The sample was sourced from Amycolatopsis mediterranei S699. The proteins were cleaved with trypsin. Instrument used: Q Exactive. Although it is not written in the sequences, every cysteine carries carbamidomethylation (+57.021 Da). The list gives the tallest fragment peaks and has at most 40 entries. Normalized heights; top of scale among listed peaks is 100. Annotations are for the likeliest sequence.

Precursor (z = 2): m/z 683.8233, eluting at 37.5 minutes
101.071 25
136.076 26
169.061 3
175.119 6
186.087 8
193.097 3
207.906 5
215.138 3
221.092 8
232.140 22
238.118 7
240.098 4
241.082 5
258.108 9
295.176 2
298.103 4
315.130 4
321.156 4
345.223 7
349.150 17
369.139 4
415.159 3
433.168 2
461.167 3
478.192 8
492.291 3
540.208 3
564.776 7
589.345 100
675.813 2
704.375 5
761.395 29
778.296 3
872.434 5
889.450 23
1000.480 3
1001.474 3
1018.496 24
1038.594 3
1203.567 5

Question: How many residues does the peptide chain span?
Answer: 12 residues long.

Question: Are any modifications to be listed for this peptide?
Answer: None to report.

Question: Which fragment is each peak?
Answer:
| m/z | ion |
|---|---|
| 175.12 | y1 +R |
| 232.14 | y2 +G |
| 345.22 | y3 +L |
| 492.29 | y4 +F |
| 589.35 | y5 +P |
| 704.38 | y6 +D |
| 761.40 | y7 +G |
| 889.45 | y8 +Q |
| 1018.50 | y9 +E |
| 1203.57 | y11 +GQ |
| 221.09 | b2 +YG |
| 349.15 | b3 +Q |
| 478.19 | b4 +E |
| 778.30 | b7 +QGD |
| 1000.48 | y9-H2O |
| 1001.47 | y9-NH3 |
| 564.78 | y10-H2O²⁺ |
| 461.17 | b4-NH3 |
| 193.10 | a2 |
| 321.16 | a3 |
| 186.09 | internal GQ |
| 240.10 | internal QE-H2O |
| 258.11 | internal QE |
| 315.13 | internal GQE |
| 101.07 | immonium Q |
| 136.08 | immonium Y |

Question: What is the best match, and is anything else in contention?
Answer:
- YGQEQGDPFLGR (prob. 0.99)